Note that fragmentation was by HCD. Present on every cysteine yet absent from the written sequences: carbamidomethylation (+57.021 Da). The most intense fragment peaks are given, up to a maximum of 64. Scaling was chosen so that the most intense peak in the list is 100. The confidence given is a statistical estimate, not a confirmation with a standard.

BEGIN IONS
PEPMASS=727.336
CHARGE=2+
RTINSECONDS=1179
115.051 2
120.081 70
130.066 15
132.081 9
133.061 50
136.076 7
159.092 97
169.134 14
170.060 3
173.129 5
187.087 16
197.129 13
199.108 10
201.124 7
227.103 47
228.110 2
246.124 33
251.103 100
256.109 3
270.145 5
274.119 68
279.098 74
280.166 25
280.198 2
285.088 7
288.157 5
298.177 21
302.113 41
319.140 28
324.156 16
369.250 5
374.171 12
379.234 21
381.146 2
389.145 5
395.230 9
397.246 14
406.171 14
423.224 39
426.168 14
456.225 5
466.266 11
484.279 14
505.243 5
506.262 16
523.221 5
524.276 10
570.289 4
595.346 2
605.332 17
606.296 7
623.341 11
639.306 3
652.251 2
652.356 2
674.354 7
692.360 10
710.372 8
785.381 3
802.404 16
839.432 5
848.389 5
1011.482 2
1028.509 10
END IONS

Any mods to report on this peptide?
No reportable modification.

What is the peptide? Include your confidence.
DYFPEPVTVSWN
Confidence in the match: 99%
Other possibilities: -

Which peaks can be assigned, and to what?
133.061 is y1 +N; 319.140 is y2 +W; 406.171 is y3 +S; 505.243 is y4 +V; 606.296 is y5 +T; 802.404 is y7 +PV; 1028.509 is y9 +PE; 279.098 is b2 +DY; 426.168 is b3 +F; 523.221 is b4 +P; 848.389 is b7 +EPV; 115.051 is y1-H2O; 302.113 is y2-NH3; 389.145 is y3-NH3; 785.381 is y7-NH3; 1011.482 is y9-NH3; 251.103 is a2; 169.134 is internal PV-CO; 173.129 is internal VT-CO; 197.129 is internal PV; 199.108 is internal PE-CO; 201.124 is internal VT; 227.103 is internal PE; 246.124 is internal SW-CO; 256.109 is internal SW-H2O; 270.145 is internal TVS-H2O; 274.119 is internal SW; 280.166 is internal PVT-H2O; 288.157 is internal TVS; 298.177 is internal PVT; 324.156 is internal PEP; 374.171 is internal FPE; 397.246 is internal PVTV; 423.224 is internal PEPV; 484.279 is internal PVTVS; 524.276 is internal PEPVT; 623.341 is internal PEPVTV; 120.081 is immonium F; 136.076 is immonium Y; 159.092 is immonium W

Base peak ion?
The m/z 251.103 peak is a2, meaning the first 2 residues (DY), charge 1+, minus CO.

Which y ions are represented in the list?
y1, y2, y3, y4, y5, y7 and y9.

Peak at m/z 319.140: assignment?
The ion y2 accounts for m/z 319.140: the last 2 residues (WN), charge 1+.

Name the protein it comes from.
Immunoglobulin gamma-1 heavy chain (P0DOX5), residues 150 to 161; the same sequence is also encoded elsewhere (other genes: 4).